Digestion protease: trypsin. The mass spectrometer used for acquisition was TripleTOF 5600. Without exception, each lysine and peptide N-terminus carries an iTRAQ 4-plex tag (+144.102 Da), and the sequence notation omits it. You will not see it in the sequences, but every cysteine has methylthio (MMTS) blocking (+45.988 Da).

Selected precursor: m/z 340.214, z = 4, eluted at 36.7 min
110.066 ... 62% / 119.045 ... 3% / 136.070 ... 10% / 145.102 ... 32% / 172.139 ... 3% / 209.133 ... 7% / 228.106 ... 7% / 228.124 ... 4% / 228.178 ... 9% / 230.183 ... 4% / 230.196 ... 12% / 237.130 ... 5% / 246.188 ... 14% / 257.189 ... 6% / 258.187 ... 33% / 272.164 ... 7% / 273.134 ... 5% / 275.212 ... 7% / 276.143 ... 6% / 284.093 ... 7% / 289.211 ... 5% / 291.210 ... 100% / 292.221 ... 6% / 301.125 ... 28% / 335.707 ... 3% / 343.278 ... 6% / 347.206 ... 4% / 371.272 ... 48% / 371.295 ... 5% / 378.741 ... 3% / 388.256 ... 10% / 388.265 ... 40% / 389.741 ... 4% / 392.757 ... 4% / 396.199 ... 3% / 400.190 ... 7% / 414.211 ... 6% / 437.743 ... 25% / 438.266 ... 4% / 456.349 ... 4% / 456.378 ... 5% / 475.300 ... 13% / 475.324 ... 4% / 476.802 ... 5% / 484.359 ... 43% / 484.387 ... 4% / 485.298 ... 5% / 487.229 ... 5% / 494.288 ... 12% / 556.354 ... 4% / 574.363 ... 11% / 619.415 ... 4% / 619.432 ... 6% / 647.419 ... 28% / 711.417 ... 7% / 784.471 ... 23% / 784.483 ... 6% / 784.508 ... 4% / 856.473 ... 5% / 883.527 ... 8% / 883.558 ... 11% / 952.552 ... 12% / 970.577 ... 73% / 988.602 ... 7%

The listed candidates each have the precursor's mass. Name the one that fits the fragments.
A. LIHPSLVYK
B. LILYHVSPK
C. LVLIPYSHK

B fits best. Matches (b and y ions) = 3 for A, 13 for B and 1 for C.

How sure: confident
Peak identities: 291.21: y1, 388.27: y2, 475.30: y3, 574.36: y4, 711.42: y5, 437.74: y6++, 494.29: y7++, 258.19: b1, 371.27: b2, 484.36: b3, 647.42: b4, 784.48: b5, 883.56: b6, 970.58: b7, 556.35: y4-H2O, 347.21: y5-H2O++, 856.47: y6-H2O, 952.55: b7-H2O, 230.20: a1, 343.28: a2, 335.71: p-H2O++++, 273.13: internal-YH-CO, 301.13: internal-YH, 414.21: internal-LYH, 487.23: internal-YHVS